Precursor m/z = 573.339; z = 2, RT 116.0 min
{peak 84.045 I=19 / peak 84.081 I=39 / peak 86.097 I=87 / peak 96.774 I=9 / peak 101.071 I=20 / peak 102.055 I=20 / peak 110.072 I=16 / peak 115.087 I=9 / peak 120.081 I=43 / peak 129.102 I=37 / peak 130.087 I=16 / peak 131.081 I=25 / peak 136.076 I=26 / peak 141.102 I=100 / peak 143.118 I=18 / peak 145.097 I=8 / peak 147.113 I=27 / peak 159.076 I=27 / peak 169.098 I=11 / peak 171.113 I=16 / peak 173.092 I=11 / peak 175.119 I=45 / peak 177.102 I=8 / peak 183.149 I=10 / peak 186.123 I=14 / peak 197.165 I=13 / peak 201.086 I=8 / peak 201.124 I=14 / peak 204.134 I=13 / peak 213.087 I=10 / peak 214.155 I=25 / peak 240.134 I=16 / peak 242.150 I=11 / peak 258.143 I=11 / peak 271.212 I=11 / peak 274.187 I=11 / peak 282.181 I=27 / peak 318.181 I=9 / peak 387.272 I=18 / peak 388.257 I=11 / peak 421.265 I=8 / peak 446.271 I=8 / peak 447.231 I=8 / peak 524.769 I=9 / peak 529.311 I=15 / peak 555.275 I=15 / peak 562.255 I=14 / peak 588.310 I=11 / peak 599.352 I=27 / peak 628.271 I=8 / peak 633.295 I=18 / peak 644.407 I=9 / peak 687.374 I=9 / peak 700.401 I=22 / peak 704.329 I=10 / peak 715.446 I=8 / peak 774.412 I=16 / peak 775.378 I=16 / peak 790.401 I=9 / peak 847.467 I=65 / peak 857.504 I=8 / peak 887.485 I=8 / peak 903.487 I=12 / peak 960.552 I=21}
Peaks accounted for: 84.081 = imm. K-17, 86.097 = imm. L/I, 120.081 = imm. F, 175.119 = y1, 186.123 = b1, 271.212 = a2, 274.187 = y2, 282.181 = b2-17, 387.272 = y3, 446.271 = b3, 529.311 = b4-18, 599.352 = y5, 700.401 = y6, 847.467 = y7, 960.552 = y8
Hits:
* [Carbamidomethyl]-KLFTPDLVR [0.70]
* K[Carbamidomethyl]LFTPDLVR [0.15]
Localization is not certain.

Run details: Enzyme: trypsin. Instrument: Q Exactive, HCD.